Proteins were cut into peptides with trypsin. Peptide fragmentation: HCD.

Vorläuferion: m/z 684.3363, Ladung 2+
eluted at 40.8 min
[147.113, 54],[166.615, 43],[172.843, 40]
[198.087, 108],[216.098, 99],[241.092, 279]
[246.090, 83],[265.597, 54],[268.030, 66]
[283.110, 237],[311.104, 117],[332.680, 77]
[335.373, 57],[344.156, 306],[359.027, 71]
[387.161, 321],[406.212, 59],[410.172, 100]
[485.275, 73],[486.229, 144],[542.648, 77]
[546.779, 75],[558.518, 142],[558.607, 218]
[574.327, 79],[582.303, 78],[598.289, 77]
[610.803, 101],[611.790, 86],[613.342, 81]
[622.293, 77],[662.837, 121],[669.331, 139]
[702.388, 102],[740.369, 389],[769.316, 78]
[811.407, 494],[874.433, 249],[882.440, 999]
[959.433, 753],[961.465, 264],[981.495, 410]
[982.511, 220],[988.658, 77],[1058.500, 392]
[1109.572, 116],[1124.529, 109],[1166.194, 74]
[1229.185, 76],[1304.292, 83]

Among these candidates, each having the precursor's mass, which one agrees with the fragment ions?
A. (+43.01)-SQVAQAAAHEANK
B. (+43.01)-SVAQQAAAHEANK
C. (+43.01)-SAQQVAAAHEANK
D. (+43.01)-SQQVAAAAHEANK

Candidate D.

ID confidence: secure, 99%
Annotated peaks: 882.440 y(9), 811.407 y(8), 981.495 y(10), 740.369 y(7), 387.161 b(3), 241.092 b(2)-H2O, 486.229 b(4), 669.331 y(6), 1109.572 y(11), 610.803 y(12)-NH3++, 598.289 y(5), 546.779 y(11)-NH3++, 406.212 y(8)++, 147.113 y(1)